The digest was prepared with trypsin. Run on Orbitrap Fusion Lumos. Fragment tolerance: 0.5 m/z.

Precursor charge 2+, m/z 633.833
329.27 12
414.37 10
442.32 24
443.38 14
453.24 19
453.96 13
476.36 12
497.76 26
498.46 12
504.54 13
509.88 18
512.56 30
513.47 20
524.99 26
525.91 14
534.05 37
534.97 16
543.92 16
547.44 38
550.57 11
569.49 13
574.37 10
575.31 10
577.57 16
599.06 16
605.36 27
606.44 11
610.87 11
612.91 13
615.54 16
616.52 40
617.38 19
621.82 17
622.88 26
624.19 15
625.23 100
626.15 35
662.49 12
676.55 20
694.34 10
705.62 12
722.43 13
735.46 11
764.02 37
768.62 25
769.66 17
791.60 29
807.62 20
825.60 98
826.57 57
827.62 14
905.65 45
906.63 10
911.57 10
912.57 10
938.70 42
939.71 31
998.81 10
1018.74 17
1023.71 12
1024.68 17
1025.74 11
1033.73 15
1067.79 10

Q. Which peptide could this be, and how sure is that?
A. LSQLGYELESK
Match probability: 99%
Alternative assignments: n/a

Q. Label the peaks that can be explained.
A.
y4: 476.36
y5: 605.36
y6: 768.62
y7: 825.60
y8: 938.70
y9(2+): 534.05
y10(2+): 577.57
b3: 329.27
b4: 442.32
b6: 662.49
b7: 791.60
b9: 1033.73
a4: 414.37
prec-18(2+): 625.23
y5+i: 606.44
y7+i: 826.57
y8+i: 939.71

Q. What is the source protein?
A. 2-isopropylmalate synthase (SELMODRAFT_111991, D8S9Y1), residues 413 to 423 (shared; other genes: 1).

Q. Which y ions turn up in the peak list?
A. y4, y5, y6, y7, y8, y9 and y10.